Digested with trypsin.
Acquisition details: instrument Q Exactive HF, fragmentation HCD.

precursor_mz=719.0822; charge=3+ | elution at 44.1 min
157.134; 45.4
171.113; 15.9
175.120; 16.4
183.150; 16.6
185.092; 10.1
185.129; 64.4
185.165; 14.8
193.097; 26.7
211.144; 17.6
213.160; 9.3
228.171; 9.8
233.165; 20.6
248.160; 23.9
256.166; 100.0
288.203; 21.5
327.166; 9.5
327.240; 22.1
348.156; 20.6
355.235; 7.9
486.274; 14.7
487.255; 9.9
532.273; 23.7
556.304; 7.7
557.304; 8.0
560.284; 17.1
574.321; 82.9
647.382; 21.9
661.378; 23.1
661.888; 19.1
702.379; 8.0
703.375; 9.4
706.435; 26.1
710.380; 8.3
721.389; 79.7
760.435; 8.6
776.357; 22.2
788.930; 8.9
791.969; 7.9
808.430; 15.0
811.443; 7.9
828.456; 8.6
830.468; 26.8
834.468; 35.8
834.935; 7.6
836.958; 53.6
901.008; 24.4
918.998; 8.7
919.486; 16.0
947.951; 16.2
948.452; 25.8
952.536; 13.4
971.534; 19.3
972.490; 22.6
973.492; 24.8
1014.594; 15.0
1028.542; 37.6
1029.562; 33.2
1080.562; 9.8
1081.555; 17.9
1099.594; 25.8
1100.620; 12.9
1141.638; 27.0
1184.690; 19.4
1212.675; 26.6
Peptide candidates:
* AIAVKPSYIALGHIFPTQTK (prob. 99%)
Modifications: none
Neutral mass: 2154.225 Da
Identified fragments:
| m/z | ion |
|---|---|
| 248.16 | y2 |
| 574.32 | y5 |
| 721.39 | y6 |
| 834.47 | y7 |
| 971.53 | y8 |
| 486.27 | y8++ |
| 1028.54 | y9 |
| 1141.64 | y10 |
| 1212.68 | y11 |
| 836.96 | y15++ |
| 901.01 | y16++ |
| 185.13 | b2 |
| 256.17 | b3 |
| 355.24 | b4 |
| 830.47 | b8 |
| 1014.59 | b10 |
| 1184.69 | b12 |
| 661.38 | b13++ |
| 556.30 | y5-H2O |
| 703.38 | y6-H2O |
| 828.46 | y15-NH3++ |
| 233.17 | b5-H2O++ |
| 157.13 | a2 |
| 228.17 | a3 |
| 327.24 | a4 |
| 171.11 | int. AV |
| 185.09 | int. PS |
| 327.17 | int. PTQ |
| 348.16 | int. PSY |
| 532.27 | int. PSYIA |